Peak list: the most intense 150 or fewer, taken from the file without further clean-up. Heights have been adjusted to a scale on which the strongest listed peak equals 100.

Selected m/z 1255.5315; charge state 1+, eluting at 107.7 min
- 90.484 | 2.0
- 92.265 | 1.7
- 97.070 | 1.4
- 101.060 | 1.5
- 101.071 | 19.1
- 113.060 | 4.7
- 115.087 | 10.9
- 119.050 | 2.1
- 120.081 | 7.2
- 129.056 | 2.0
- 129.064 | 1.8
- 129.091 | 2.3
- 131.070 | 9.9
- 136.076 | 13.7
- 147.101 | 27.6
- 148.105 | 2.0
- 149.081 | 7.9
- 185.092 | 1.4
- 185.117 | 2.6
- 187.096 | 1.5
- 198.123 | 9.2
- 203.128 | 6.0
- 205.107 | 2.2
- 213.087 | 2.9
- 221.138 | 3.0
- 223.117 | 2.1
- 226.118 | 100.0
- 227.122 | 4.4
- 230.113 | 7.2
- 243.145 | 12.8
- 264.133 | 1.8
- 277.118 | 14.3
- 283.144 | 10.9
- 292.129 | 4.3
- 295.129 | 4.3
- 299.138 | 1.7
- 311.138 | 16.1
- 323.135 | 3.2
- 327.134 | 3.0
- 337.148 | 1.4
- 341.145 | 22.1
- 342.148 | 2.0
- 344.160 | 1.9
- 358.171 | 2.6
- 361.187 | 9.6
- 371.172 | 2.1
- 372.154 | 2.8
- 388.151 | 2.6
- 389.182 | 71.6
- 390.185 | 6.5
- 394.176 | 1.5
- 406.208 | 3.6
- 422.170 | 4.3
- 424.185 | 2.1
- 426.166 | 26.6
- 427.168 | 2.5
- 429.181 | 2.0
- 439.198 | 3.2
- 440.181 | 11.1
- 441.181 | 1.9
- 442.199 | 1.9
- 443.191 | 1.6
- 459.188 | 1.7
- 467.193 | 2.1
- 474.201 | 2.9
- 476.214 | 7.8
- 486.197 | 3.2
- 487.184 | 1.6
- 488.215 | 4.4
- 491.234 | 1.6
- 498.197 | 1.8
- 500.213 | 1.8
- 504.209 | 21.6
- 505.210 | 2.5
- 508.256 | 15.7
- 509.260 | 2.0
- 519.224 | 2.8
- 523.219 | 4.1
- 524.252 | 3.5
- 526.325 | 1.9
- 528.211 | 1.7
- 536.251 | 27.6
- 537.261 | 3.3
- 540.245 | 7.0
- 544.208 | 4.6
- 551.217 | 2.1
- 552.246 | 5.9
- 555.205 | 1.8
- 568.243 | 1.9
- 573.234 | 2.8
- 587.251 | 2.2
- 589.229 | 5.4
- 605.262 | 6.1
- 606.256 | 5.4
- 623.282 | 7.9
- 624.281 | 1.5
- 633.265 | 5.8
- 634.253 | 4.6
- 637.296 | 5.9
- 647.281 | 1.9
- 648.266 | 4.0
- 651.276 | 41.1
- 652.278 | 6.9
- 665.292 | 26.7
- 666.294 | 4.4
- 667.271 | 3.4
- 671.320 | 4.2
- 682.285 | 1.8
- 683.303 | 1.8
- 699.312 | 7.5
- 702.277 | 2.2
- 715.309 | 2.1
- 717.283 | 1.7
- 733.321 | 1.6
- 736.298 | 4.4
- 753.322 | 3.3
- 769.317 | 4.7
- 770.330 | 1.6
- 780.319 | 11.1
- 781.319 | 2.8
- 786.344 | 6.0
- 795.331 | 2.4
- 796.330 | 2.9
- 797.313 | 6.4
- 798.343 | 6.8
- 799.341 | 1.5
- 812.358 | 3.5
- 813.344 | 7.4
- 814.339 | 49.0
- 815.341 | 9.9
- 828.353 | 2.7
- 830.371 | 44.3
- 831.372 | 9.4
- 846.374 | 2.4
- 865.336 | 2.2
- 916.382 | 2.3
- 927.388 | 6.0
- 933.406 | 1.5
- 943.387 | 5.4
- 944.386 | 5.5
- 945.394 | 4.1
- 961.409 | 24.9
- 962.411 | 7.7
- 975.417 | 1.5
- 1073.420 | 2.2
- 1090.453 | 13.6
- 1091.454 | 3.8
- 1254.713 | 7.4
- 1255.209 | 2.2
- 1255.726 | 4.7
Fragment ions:
y2: 295.129
y3: 442.199
y4: 605.262
y5: 733.321
y6: 830.371
b2: 311.138
b3: 426.166
b4: 523.219
b5: 651.276
b6: 814.339
b7: 961.409
b8: 1090.453
y2-H2O: 277.118
y3-H2O: 424.185
y4-H2O: 587.251
y5-H2O: 715.309
y6-H2O: 812.358
y6-NH3: 813.344
y7-H2O: 927.388
b5-H2O: 633.265
b5-NH3: 634.253
b6-H2O: 796.330
b6-NH3: 797.313
b7-NH3: 944.386
b8-NH3: 1073.420
a2: 283.144
a5: 623.282
a6: 786.344
internal DPQ: 341.145
internal PQY: 389.182
internal YFE-H2O: 422.170
internal QYF: 439.198
internal YFE: 440.181
internal FDPQ: 488.215
internal DPQY: 504.209
internal PQYF: 536.251
internal QYFE: 568.243
internal PQYFE: 665.292
immonium Q: 101.071
immonium F: 120.081
immonium Y: 136.076
internal DPQ isotope: 342.148
internal PQY isotope: 390.185
b3 isotope: 427.168
internal YFE isotope: 441.181
internal DPQY isotope: 505.210
a5 isotope: 624.281
b5 isotope: 652.278
internal PQYFE isotope: 666.294
b6 isotope: 815.341
y6 isotope: 831.372
b7-NH3 isotope: 945.394
b7 isotope: 962.411
b8 isotope: 1091.454
What it could be:
1) YFDPQYFEF | very strong, 99%
Mods: none
Molecular formula: C64H74N10O17
Intensity explained: 57%
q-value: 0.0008
From protein: Eukaryotic translation initiation factor 3 subunit I (EIF3I, Q13347)
Position in protein: 313-321
Observed mass: 1254.524 Da
Residues whose order the peaks leave open: Y1-F2

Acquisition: Sample origin: Homo sapiens. Conditions of this sample: strain: HMy2.C1R transfected with HLA-B*40:02; material: B lymphoblastoid cells; extract: HLA class I-bound peptides (W6/32 immunoaffinity, acid elution). Take into account that no protease digestion was applied to these peptides. These are HCD spectra acquired on Q Exactive.